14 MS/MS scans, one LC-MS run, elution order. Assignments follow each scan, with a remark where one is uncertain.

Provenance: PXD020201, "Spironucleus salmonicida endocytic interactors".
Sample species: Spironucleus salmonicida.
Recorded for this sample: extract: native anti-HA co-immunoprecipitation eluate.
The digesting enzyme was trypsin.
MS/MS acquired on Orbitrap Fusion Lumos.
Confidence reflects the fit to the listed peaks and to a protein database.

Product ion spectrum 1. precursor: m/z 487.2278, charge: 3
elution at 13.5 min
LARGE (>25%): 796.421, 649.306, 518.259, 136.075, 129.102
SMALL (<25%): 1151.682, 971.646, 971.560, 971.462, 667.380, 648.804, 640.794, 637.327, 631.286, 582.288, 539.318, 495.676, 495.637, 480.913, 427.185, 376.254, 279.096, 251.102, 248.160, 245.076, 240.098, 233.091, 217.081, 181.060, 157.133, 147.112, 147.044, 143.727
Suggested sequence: YDEQQEQYKTK
How sure: very strong
Modified residues: none; Mass error: -0.8 ppm; Explained intensity: 61%; Bonds covered: 8 of 10; Observed mass: 1458.662 Da; Residues the ladder does not order: E3-Q5
Fragment assignments: 129.102 [y1-H2O] | 136.075 [Y immonium] | 147.112 [y1] | 217.081 [int(DE-CO)] | 245.076 [int(DE)] | 248.160 [y2] | 251.102 [a2] | 279.096 [b2] | 376.254 [y3] | 518.259 [y8-NH3²⁺] | 539.318 [y4] | 582.288 [y9-H2O²⁺] | 648.804 [y10²⁺] | 667.380 [y5] | 796.421 [y6]

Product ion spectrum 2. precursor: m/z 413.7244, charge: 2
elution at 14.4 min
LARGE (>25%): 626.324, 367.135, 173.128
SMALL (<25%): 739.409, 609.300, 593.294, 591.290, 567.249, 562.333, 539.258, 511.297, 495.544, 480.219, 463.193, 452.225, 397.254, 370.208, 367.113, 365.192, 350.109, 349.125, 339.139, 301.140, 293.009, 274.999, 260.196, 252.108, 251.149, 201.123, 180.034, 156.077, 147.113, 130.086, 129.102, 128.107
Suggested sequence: SLDNHLK
How sure: very strong
Modified residues: none; Mass error: -0.3 ppm; Explained intensity: 85%; Bonds covered: 6 of 6; Observed mass: 825.434 Da; Residues the ladder does not order: none
Fragment assignments: 129.102 [y1-H2O] | 130.086 [y1-NH3] | 147.113 [y1] | 173.128 [a2] | 201.123 [b2] | 251.149 [int(HL)] | 252.108 [int(NH)] | 260.196 [y2] | 365.192 [int(NHL)] | 367.135 [int(DNH)] | 370.208 [y6²⁺] | 397.254 [y3] | 480.219 [int(LDNH)] | 511.297 [y4] | 539.258 [a5] | 567.249 [b5] | 609.300 [y5-NH3] | 626.324 [y5] | 739.409 [y6]

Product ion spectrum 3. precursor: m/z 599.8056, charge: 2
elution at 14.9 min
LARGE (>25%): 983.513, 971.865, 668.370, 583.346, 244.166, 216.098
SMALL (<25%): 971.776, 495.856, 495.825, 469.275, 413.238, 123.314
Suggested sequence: TNSEVQAPQPK
How sure: strong
Modified residues: none; Mass error: -1.9 ppm; Explained intensity: 58%; Bonds covered: 4 of 10; Observed mass: 1197.597 Da; Residues the ladder does not order: T1-N2, S3-V5, Q6-A7, P8-Q9, P10-K11
Fragment assignments: 216.098 [b2] | 244.166 [y2] | 469.275 [y4] | 668.370 [y6] | 983.513 [y9]

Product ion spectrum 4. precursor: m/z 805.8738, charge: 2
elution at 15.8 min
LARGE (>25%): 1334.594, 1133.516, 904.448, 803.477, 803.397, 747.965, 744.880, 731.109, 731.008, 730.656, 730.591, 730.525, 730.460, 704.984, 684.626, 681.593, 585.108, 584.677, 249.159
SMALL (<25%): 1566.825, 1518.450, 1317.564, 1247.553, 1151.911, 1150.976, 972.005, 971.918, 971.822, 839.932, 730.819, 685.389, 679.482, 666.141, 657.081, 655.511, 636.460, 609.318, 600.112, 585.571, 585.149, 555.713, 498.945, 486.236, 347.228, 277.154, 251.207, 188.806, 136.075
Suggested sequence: YLSNNDNNNSQSLK
How sure: strong
Modified residues: none; Mass error: -0.1 ppm; Explained intensity: 20%; Bonds covered: 5 of 13; Observed mass: 1609.733 Da; Residues the ladder does not order: Y1-L2, N5-D6, N7-Q11, S12-K14
Fragment assignments: 136.075 [Y immonium] | 249.159 [a2] | 277.154 [b2] | 347.228 [y3] | 904.448 [y8] | 1133.516 [y10] | 1247.553 [y11] | 1317.564 [y12-NH3] | 1334.594 [y12]

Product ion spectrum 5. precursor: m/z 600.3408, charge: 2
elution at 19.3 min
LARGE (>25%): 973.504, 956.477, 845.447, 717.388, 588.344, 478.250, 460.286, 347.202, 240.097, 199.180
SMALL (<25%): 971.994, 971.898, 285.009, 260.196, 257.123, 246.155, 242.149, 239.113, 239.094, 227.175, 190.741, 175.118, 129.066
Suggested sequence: LIQQEQLTAR
How sure: very strong
Modified residues: none; Mass error: +0.1 ppm; Explained intensity: 84%; Bonds covered: 8 of 9; Observed mass: 1198.667 Da; Residues the ladder does not order: none
Fragment assignments: 175.118 [y1] | 199.180 [a2] | 227.175 [b2] | 242.149 [int(IQ)] | 246.155 [y2] | 257.123 [int(QQ)] | 347.202 [y3] | 460.286 [y4] | 478.250 [y8-H2O²⁺] | 588.344 [y5] | 717.388 [y6] | 845.447 [y7] | 956.477 [y8-NH3] | 973.504 [y8]

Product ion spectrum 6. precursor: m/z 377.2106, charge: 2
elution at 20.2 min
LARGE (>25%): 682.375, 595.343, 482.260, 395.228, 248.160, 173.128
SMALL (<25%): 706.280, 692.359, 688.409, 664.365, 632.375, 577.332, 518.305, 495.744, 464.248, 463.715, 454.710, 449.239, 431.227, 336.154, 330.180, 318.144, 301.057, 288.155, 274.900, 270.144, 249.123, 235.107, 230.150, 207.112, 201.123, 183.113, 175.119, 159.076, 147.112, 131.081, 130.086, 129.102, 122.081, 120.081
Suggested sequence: ASLSFTK
How sure: very strong
Modified residues: none; Mass error: -0.3 ppm; Explained intensity: 90%; Bonds covered: 6 of 6; Observed mass: 752.407 Da; Residues the ladder does not order: none
Fragment assignments: 120.081 [F immonium] | 129.102 [y1-H2O] | 130.086 [y1-NH3] | 131.081 [a2] | 147.112 [y1] | 159.076 [b2] | 173.128 [int(SL-CO)] | 183.113 [int(SL-H2O)] | 201.123 [int(SL)] | 207.112 [int(SF-CO)] | 230.150 [y2-H2O] | 235.107 [int(SF)] | 248.160 [y2] | 249.123 [int(FT)] | 270.144 [int(SLS-H2O)] | 288.155 [int(SLS)] | 318.144 [int(SFT-H2O)] | 336.154 [int(SFT)] | 395.228 [y3] | 449.239 [int(LSFT)] | 464.248 [y4-H2O] | 482.260 [y4] | 577.332 [y5-H2O] | 595.343 [y5] | 664.365 [y6-H2O] | 682.375 [y6]

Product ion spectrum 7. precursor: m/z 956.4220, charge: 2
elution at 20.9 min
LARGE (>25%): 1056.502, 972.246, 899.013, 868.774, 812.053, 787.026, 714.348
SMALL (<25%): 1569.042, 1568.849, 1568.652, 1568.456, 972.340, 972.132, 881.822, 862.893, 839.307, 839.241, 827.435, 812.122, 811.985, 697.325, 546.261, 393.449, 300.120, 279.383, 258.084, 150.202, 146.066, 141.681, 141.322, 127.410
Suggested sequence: YTDDM(+15.99)TINDLPAQQDR
How sure: strong
Modified residues: oxidation on M5; Mass error: -1.1 ppm; Explained intensity: 30%; Bonds covered: 4 of 15; Observed mass: 1910.829 Da; Residues the ladder does not order: Y1-I7, N8-D9, P11-A12, Q13-R16
Fragment assignments: 546.261 [y4] | 697.325 [y6-NH3] | 714.348 [y6] | 827.435 [y7] | 1056.502 [y9]

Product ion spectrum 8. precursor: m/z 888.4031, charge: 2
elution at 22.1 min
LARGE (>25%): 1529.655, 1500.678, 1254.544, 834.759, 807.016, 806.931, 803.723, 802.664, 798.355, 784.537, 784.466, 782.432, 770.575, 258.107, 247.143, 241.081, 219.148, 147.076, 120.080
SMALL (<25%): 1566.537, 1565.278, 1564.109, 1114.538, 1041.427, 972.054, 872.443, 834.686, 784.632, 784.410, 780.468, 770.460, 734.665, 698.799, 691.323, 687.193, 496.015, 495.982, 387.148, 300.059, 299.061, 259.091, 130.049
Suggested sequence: FVGGGFAVHQNQEEEQ
How sure: strong
Modified residues: none; Mass error: +0.3 ppm; Explained intensity: 37%; Bonds covered: 6 of 15; Observed mass: 1774.792 Da; Residues the ladder does not order: F1-V2, G3-V8, Q10-N11, Q12-E14
Fragment assignments: 120.080 [F immonium] | 130.049 [y1-NH3] | 147.076 [y1] | 219.148 [a2] | 247.143 [b2] | 258.107 [y2-H2O] | 259.091 [y2-NH3] | 387.148 [y3-H2O] | 872.443 [b9] | 1041.427 [y8] | 1114.538 [b11] | 1500.678 [b14] | 1529.655 [y14]

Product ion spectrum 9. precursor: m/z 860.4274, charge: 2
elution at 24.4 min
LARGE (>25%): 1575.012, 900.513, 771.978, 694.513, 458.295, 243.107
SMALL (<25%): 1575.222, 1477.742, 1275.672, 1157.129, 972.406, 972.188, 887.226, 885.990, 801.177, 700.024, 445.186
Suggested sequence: NQMAFNNNIQSPITK
How sure: strong
Modified residues: none; Mass error: -0.4 ppm; Explained intensity: 31%; Bonds covered: 4 of 14; Observed mass: 1718.840 Da; Residues the ladder does not order: N1-Q2, M3-A4, F5-N7, N8-S11, P12-K15
Fragment assignments: 243.107 [b2] | 445.186 [b4] | 458.295 [y4] | 900.513 [y8] | 1275.672 [y11] | 1477.742 [y13]

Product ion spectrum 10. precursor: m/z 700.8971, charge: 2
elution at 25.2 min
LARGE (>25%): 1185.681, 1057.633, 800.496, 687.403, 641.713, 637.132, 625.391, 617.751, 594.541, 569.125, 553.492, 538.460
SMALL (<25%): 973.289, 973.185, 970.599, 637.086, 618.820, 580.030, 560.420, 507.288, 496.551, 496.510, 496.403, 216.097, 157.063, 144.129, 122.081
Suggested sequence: SQQSGIILQTGIR
How sure: strong
Modified residues: none; Mass error: +0.9 ppm; Explained intensity: 21%; Bonds covered: 5 of 12; Observed mass: 1399.780 Da; Residues the ladder does not order: S1-Q2, G5-I6, L8-R13
Fragment assignments: 216.097 [b2] | 687.403 [y6] | 800.496 [y7] | 970.599 [y9] | 1057.633 [y10] | 1185.681 [y11]

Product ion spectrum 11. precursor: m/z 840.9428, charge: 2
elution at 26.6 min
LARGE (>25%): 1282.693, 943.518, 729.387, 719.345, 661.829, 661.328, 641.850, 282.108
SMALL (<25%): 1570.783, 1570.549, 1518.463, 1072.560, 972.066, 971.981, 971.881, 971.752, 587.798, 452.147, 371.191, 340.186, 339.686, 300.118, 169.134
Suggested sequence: DSPVPLETIGPVNNTK
How sure: strong
Modified residues: none; Mass error: -1.2 ppm; Explained intensity: 56%; Bonds covered: 5 of 15; Observed mass: 1679.871 Da; Residues the ladder does not order: D1-P3, P5-L6, T8-I9, G10-K16
Fragment assignments: 282.108 [b3-H2O] | 300.118 [b3] | 340.186 [int(PLE)] | 641.850 [y12²⁺] | 729.387 [y7] | 943.518 [y9] | 1072.560 [y10] | 1282.693 [y12]

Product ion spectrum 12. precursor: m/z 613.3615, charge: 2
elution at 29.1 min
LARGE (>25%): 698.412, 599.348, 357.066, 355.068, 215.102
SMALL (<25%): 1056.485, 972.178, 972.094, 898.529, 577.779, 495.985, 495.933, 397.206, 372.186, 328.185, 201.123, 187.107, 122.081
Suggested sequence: DVISIVPLQNK
How sure: strong
Modified residues: none; Mass error: +0.5 ppm; Explained intensity: 61%; Bonds covered: 4 of 10; Observed mass: 1224.708 Da; Residues the ladder does not order: D1-V2, S4-I5, P7-K11
Fragment assignments: 187.107 [a2] | 201.123 [int(IS)] | 215.102 [b2] | 328.185 [b3] | 372.186 [y3-NH3] | 397.206 [b4-H2O] | 599.348 [y5] | 698.412 [y6] | 898.529 [y8]

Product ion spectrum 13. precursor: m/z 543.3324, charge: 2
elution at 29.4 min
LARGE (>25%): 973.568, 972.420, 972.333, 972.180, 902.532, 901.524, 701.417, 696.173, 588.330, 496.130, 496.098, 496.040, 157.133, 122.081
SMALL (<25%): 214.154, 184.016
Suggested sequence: IASLIAQLEK
How sure: strong
Modified residues: none; Mass error: +1.0 ppm; Explained intensity: 36%; Bonds covered: 3 of 9; Observed mass: 1084.650 Da; Residues the ladder does not order: I1-A2, S3-L4, A6-K10
Fragment assignments: 157.133 [a2] | 588.330 [y5] | 701.417 [y6] | 901.524 [y8] | 902.532 [y8 iso1]

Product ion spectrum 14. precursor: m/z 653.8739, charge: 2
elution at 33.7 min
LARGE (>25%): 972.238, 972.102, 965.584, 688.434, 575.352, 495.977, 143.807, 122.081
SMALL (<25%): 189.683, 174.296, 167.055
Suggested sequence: VDQYLLPIAFK
How sure: weak
Observed mass: 1305.733 Da
Fragment assignments: 575.352 [y5] | 688.434 [y6]